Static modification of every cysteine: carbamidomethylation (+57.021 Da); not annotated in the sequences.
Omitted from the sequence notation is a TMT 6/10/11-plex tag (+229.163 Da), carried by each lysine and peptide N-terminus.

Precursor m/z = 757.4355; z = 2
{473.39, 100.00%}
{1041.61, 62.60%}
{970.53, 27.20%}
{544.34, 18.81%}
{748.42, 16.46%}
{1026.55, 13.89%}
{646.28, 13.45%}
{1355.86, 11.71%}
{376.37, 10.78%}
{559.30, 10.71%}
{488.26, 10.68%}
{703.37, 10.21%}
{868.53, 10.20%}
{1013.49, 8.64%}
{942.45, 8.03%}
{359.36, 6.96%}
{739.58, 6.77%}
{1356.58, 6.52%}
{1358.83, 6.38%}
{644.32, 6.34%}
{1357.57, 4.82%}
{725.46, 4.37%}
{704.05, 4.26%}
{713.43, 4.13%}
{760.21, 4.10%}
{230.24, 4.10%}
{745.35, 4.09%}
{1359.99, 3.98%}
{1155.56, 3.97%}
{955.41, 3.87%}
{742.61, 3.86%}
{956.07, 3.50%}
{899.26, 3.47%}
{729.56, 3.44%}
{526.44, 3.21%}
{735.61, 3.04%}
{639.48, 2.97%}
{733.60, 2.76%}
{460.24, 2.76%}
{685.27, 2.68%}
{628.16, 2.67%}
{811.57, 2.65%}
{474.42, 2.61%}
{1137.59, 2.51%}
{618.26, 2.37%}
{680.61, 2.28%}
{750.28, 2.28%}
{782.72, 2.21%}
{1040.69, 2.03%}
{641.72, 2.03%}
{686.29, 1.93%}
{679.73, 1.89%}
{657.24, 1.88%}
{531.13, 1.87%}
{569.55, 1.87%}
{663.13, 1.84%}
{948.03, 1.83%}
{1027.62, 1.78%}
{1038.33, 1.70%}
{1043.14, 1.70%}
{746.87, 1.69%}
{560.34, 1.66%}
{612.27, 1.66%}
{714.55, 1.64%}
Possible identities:
  EEASGGPLAPK (almost certain, 99%)
Calculated monoisotopic mass: 1512.8554 Da | Precursor mass error: +0.7 ppm | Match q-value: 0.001 | Protein: Vasodilator-stimulated phosphoprotein (Vasp, P70460) | Protein positions: 238-248 | Organism: Mus musculus | Observed mass: 1512.856 Da | Residues whose order the peaks leave open: P7-L8
Assignments: 473.39 is y_2+, 1041.61 is b_9+, 970.53 is b_8+, 544.34 is y_3+, 748.42 is prec-H2O++, 1026.55 is y_9+, 646.28 is b_4+, 376.37 is y_1+, 559.30 is b_3+, 488.26 is b_2+, 703.37 is b_5+, 868.53 is y_7+, 1013.49 is a_9+, 942.45 is a_8+, 760.21 is b_6+, 1155.56 is y_10+, 526.44 is y_3-H2O+, 639.48 is y_4-H2O+, 460.24 is a_2+, 685.27 is b_5-H2O+, 811.57 is y_6+, 474.42 is y_2+ iso1, 1137.59 is y_10-H2O+, 618.26 is a_4+, 1027.62 is y_9+ iso1, 560.34 is b_3+ iso1

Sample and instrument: Organisms in this study: Homo sapiens and Mus musculus. The protease used was trypsin. Peptides were fragmented with CID. The fragment scans are low resolution (about ±0.5 m/z).